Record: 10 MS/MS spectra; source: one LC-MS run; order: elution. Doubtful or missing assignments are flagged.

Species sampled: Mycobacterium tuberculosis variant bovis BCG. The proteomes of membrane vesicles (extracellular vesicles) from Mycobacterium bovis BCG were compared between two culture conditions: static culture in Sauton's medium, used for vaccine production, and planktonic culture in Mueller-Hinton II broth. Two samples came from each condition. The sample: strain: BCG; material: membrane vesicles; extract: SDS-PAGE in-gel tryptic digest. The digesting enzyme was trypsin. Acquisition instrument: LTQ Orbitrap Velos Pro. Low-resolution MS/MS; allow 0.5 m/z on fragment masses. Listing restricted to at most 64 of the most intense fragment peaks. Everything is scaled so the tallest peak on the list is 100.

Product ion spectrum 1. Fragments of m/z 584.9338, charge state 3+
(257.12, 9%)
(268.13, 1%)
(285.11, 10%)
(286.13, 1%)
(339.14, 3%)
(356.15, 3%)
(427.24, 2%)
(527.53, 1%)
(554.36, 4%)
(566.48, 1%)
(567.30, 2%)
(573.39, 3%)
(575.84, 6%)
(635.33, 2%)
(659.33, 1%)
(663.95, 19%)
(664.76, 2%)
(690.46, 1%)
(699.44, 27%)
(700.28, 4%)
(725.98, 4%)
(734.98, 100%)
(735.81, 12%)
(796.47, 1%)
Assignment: [Carbamidomethyl]-NLAAGTDEQHPDSQGR (confidence 0.35)
Fragment matches: {"659.33": "y6", "635.33": "y11²⁺", "663.95": "y12²⁺", "699.44": "y13²⁺", "734.98": "y14²⁺", "285.11": "b2", "356.15": "b3", "427.24": "b4", "575.84": "y10-H2O²⁺", "725.98": "y14-H2O²⁺", "339.14": "b3-NH3", "567.30": "b6-H2O", "257.12": "a2"}

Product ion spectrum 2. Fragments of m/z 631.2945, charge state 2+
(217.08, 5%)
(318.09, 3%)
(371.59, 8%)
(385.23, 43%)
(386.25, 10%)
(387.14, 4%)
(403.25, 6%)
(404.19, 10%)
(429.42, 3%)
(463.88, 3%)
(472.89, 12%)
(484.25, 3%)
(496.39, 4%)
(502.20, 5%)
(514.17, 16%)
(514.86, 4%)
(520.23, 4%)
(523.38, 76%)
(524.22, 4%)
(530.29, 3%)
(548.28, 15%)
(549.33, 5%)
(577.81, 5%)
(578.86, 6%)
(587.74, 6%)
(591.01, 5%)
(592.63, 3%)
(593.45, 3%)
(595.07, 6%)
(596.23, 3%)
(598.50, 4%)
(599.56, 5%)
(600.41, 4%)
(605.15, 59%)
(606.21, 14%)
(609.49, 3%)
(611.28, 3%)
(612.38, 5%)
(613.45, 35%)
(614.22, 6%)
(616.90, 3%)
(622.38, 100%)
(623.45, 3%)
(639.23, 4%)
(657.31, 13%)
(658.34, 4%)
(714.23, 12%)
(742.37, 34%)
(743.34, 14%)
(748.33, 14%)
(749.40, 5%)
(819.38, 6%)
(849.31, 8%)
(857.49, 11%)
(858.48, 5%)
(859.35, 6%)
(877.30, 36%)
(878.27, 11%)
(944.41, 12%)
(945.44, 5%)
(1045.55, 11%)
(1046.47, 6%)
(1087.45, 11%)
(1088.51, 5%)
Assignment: SETSDHGYPIR (confidence 0.99)
Chemical formula: C53H80N16O20 | Protein match: Type 1 encapsulin shell protein (enc, I6WZG6) | Protein's organism: Mycobacterium tuberculosis
Fragment matches: {"385.23": "y3", "548.28": "y4", "605.15": "y5", "742.37": "y6", "857.49": "y7", "944.41": "y8", "472.89": "y8²⁺", "1045.55": "y9", "523.38": "y9²⁺", "587.74": "y10²⁺", "217.08": "b2", "318.09": "b3", "520.23": "b5", "657.31": "b6", "714.23": "b7", "877.30": "b8", "1087.45": "b10", "530.29": "y4-H2O", "502.20": "b5-H2O", "639.23": "b6-H2O", "859.35": "b8-H2O", "849.31": "a8", "622.38": "parent-H2O²⁺", "386.25": "y3 13C", "549.33": "y4 13C", "606.21": "y5 13C", "658.34": "b6 13C", "743.34": "y6 13C", "858.48": "y7 13C", "878.27": "b8 13C", "945.44": "y8 13C", "1046.47": "y9 13C", "1088.51": "b10 13C"}

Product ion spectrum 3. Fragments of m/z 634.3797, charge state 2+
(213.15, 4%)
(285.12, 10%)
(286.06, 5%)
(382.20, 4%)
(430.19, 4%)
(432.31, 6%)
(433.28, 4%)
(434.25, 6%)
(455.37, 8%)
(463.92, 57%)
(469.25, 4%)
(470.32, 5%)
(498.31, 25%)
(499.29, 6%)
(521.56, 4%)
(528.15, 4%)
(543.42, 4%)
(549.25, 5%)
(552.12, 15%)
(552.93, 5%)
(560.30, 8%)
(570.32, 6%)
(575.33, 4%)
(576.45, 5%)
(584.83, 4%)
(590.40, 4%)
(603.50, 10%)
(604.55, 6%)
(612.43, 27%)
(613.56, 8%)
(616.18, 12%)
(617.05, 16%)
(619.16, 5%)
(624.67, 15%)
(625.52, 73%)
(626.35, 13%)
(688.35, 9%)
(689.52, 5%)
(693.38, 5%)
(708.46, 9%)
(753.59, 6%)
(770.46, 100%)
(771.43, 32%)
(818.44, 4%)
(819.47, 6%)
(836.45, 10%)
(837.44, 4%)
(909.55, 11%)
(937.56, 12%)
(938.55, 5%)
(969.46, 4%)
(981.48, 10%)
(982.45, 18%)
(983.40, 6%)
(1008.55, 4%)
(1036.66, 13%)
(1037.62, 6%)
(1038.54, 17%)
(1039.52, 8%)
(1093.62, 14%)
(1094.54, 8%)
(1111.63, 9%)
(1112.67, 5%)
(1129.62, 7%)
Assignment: VLERPIQTVGR (confidence 0.99)
Chemical formula: C55H98N18O16 | Protein match: Small ribosomal subunit protein uS9 (rpsI, P9WH25) | Protein's organism: Mycobacterium tuberculosis
Fragment matches: {"432.31": "y4", "560.30": "y5", "770.46": "y7", "463.92": "y8²⁺", "584.83": "y10²⁺", "213.15": "b2", "498.31": "b4", "708.46": "b6", "836.45": "b7", "937.56": "b8", "1036.66": "b9", "1093.62": "b10", "1038.54": "y9-NH3", "818.44": "b7-H2O", "819.47": "b7-NH3", "470.32": "a4", "909.55": "y8-NH3 or a8", "625.52": "parent-H2O²⁺", "499.29": "b4 13C", "771.43": "y7 13C", "837.44": "b7 13C", "938.55": "b8 13C", "1039.52": "y9-NH3 13C", "1094.54": "b10 13C"}

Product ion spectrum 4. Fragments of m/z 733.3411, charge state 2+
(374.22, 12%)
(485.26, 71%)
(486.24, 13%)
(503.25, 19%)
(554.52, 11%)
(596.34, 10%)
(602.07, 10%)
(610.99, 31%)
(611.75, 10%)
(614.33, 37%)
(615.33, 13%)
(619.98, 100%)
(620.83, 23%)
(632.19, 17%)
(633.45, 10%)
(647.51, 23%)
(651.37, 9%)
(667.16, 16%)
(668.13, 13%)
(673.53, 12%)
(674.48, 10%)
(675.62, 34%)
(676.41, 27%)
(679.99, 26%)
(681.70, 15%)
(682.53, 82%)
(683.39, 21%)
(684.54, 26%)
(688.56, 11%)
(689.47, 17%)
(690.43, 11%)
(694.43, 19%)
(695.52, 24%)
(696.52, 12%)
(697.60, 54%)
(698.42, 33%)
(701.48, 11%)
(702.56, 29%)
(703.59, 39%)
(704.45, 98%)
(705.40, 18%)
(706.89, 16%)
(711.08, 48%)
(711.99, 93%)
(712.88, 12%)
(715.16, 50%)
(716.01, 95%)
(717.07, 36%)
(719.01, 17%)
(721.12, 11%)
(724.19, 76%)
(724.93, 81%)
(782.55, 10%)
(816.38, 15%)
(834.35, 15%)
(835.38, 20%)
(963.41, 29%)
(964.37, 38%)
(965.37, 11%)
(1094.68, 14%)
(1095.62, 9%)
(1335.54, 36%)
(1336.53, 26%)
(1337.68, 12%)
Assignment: none found

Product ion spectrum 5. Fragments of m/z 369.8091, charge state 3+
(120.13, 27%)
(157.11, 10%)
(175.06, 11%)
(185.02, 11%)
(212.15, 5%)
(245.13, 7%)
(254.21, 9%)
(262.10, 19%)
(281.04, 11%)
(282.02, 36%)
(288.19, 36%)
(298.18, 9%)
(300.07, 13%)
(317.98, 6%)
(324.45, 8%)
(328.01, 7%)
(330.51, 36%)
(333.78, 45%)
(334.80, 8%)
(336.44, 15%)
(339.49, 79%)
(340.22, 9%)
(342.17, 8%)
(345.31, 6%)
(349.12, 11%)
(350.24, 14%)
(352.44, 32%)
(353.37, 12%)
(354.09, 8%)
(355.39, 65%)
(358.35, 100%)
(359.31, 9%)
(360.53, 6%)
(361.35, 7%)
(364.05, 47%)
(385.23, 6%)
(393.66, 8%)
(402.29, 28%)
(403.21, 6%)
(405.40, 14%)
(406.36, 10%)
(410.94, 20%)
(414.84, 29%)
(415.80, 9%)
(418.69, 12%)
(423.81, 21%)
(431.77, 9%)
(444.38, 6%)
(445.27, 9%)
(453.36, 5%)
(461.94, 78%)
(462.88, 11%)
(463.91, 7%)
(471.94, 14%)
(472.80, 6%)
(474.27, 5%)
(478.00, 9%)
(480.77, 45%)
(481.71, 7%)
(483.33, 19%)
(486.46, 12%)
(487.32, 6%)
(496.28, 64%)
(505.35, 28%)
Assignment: FNEFDNLR, carrying an iron(III) ion in place of three protons (+52.911 Da) at an undetermined site (confidence 0.90)
Protein match: Proteasome subunit alpha (prcA, P9WHU1) | Protein's organism: Mycobacterium tuberculosis
Fragment matches: {"175.06": "y1", "288.19": "y2", "402.29": "y3", "423.81": "y6²⁺", "480.77": "y7²⁺", "262.10": "b2", "410.94": "b6²⁺", "157.11": "y1-H2O", "385.23": "y3-NH3", "245.13": "b2-NH3", "364.05": "parent-H2O³⁺", "403.21": "y3 13C"}

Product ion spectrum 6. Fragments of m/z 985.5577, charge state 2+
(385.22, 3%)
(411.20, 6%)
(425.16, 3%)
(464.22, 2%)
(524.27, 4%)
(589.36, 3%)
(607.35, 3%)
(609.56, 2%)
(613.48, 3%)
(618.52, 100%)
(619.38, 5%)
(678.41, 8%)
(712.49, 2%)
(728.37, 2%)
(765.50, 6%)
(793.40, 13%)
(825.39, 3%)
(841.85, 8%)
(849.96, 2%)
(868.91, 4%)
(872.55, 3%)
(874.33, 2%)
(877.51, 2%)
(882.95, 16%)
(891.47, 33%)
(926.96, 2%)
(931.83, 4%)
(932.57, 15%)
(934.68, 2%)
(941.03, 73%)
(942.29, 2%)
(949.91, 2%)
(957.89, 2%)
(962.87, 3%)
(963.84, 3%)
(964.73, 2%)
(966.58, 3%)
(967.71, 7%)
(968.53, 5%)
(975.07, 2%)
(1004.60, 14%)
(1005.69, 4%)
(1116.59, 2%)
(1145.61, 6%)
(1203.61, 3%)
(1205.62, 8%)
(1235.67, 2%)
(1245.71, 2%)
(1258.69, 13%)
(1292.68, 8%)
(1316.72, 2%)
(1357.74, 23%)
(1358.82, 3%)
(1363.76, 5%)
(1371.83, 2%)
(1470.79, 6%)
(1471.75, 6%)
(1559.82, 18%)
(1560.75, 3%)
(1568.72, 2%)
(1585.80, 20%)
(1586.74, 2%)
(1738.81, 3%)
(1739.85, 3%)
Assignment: TPVIPVASPDPALVNNPVVA (confidence 0.90)
Chemical formula: C90H148N22O27 | Protein match: Serine protease Rv3671c (Rv3671c, P9WHR9) | Protein's organism: Mycobacterium tuberculosis
Fragment matches: {"385.22": "y4", "712.49": "y7", "825.39": "y8", "1205.62": "y12", "1292.68": "y13", "1363.76": "y14", "1559.82": "y16", "411.20": "b4", "607.35": "b6", "678.41": "b7", "765.50": "b8", "1145.61": "b12", "1258.69": "b13", "1357.74": "b14", "1471.75": "b15", "1585.80": "b16", "589.36": "b6-H2O", "1568.72": "b16-NH3", "1358.82": "b14 13C", "1560.75": "y16 13C", "1586.74": "b16 13C"}

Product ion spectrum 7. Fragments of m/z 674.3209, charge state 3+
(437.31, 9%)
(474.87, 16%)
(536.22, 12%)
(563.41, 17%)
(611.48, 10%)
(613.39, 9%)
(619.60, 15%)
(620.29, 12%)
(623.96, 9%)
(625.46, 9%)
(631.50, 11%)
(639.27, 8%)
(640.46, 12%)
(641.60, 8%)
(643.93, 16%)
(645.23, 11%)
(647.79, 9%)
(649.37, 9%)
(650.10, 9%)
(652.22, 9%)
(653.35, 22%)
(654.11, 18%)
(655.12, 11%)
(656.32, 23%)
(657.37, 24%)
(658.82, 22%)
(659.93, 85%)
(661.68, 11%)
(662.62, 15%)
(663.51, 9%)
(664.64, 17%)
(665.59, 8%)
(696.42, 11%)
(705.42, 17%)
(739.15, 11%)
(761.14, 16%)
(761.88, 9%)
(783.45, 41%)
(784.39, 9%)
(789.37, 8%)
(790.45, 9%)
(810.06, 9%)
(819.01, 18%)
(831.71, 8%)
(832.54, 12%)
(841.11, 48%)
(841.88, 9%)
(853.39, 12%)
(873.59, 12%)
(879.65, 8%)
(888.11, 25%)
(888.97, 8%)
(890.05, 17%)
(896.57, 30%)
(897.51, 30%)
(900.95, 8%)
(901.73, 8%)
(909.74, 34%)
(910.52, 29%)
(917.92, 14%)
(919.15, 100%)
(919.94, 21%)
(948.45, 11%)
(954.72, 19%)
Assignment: LAGVDGPYSVLLSADVYTK + an iron(III) ion in place of three protons (+52.911 Da) (site open) (confidence 0.90)
Protein match: Type 1 encapsulin shell protein (enc, I6WZG6) | Protein's organism: Mycobacterium tuberculosis
Fragment matches: {"625.46": "y5", "696.42": "y6", "783.45": "y7", "896.57": "y8", "841.11": "y15²⁺", "919.15": "y17²⁺", "954.72": "y18²⁺", "563.41": "b11²⁺", "645.23": "b7-H2O", "784.39": "y7 13C"}

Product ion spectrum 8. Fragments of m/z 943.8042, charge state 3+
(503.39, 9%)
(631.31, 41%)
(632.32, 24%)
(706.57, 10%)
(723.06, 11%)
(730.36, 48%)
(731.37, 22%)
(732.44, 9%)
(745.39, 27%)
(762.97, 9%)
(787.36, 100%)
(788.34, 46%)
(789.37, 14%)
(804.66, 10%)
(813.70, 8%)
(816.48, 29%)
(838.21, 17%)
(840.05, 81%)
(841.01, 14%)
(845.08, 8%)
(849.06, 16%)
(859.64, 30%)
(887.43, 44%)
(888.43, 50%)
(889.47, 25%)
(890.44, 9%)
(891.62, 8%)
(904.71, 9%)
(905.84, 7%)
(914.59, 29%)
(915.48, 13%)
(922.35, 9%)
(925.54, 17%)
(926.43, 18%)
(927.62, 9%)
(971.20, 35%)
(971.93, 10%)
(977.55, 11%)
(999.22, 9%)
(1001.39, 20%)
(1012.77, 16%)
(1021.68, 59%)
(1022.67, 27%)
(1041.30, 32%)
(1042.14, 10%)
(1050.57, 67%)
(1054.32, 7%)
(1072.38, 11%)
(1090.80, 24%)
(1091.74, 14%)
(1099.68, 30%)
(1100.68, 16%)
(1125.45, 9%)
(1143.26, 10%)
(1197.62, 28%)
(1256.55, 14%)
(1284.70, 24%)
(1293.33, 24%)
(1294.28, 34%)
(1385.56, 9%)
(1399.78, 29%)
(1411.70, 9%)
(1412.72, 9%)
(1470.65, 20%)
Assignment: YAPDLAPANEQQILTAMLTGPQNM[Oxidation]PK isolated at M+1 (confidence 0.90)
Chemical formula: C123H198N32O40S2 | Protein match: Cytochrome bc1 complex cytochrome c subunit (qcrC, P9WP35) | Protein's organism: Mycobacterium tuberculosis
Fragment matches: {"730.36": "y6", "787.36": "y7", "888.43": "y8", "1001.39": "y9", "1099.68": "y20²⁺", "631.31": "b6", "1411.70": "b13", "706.57": "b13²⁺", "762.97": "b14²⁺", "813.70": "b15²⁺", "849.06": "b16²⁺", "914.59": "b17²⁺", "971.20": "b18²⁺", "1021.68": "b19²⁺", "1293.33": "b24²⁺", "804.66": "b15-H2O²⁺", "840.05": "b16-H2O²⁺", "1041.30": "b20-H2O²⁺", "731.37": "y6 13C", "788.34": "y7 13C", "889.47": "y8 13C", "1412.72": "b13 13C"}

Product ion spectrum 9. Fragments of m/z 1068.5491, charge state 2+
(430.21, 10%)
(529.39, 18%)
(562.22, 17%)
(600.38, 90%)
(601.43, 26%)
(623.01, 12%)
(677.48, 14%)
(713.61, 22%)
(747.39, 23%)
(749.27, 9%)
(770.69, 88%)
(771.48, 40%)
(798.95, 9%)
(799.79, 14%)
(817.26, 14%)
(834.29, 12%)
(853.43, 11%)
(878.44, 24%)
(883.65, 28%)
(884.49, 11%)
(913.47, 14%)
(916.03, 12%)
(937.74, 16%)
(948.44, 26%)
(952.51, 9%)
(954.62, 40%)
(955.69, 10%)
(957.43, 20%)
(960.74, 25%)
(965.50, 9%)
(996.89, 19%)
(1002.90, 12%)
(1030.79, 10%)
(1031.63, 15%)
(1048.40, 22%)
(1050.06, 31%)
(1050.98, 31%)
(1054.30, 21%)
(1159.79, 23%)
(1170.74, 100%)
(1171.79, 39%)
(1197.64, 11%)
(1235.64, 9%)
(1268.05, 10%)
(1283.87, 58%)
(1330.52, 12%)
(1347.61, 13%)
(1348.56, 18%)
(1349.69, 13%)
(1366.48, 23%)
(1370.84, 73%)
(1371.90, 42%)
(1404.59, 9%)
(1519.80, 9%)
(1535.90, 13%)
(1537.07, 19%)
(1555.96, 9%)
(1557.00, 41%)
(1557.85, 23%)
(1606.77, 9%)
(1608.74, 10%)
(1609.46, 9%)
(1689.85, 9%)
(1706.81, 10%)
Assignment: ESYAENASLTDALGIAVAALR isolated at M+1 (confidence 0.80) or ESYAEN[Deamidated]ASLTDALGIAVAALR (confidence 0.10)
Deamidation and a 13C precursor both add about 1 Da.
Protein match: Proteasome subunit alpha (prcA_1, A0A5R1Z469) | Protein's organism: Mycobacterium tuberculosis
Fragment matches, assuming the first: {"430.21": "y4", "529.39": "y5", "600.38": "y6", "713.61": "y7", "770.69": "y8", "883.65": "y9", "954.62": "y10", "1170.74": "y12", "1283.87": "y13", "1370.84": "y14", "1555.96": "y16", "965.50": "b9", "1535.90": "b15", "1606.77": "b16", "562.22": "b5-H2O", "747.39": "b7-H2O", "948.44": "b9-NH3", "1235.64": "b12-NH3", "1347.61": "b13-H2O", "1348.56": "b13-NH3", "1404.59": "b14-H2O", "601.43": "y6 13C", "884.49": "y9 13C", "955.69": "y10 13C", "1171.79": "y12 13C", "1349.69": "b13-NH3 13C", "1371.90": "y14 13C"}

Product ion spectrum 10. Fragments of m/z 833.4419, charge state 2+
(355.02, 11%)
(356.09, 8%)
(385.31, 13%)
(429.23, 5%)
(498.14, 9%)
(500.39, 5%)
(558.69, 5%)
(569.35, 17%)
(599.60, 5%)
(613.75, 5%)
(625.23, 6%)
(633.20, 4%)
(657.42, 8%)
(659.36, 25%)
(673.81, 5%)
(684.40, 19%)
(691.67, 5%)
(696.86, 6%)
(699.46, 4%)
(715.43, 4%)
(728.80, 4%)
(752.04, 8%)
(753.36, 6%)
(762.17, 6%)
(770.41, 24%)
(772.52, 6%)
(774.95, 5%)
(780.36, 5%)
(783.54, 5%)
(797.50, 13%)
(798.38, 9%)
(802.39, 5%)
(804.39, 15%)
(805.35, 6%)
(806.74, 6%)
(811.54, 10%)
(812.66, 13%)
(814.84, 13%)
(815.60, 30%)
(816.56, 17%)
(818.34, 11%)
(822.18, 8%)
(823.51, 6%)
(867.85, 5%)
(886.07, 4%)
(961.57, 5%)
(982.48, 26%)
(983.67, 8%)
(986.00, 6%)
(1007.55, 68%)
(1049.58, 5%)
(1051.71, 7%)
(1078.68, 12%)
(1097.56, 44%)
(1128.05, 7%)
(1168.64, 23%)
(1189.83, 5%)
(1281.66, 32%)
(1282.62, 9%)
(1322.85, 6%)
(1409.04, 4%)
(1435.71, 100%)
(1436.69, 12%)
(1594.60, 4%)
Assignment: VVWLADPLIAEDLPD (confidence 0.99)
Chemical formula: C78H120N16O24 | Protein match: Proteasome-associated ATPase (mpa, P9WQN5) | Protein's organism: Mycobacterium tuberculosis
Fragment matches: {"659.36": "y6", "772.52": "y7", "982.48": "y9", "1097.56": "y10", "1168.64": "y11", "1281.66": "y12", "385.31": "b3", "498.14": "b4", "569.35": "b5", "684.40": "b6", "1007.55": "b9", "1078.68": "b10", "1322.85": "b12", "1435.71": "b13", "753.36": "a7", "983.67": "y9 13C", "1282.62": "y12 13C", "1436.69": "b13 13C"}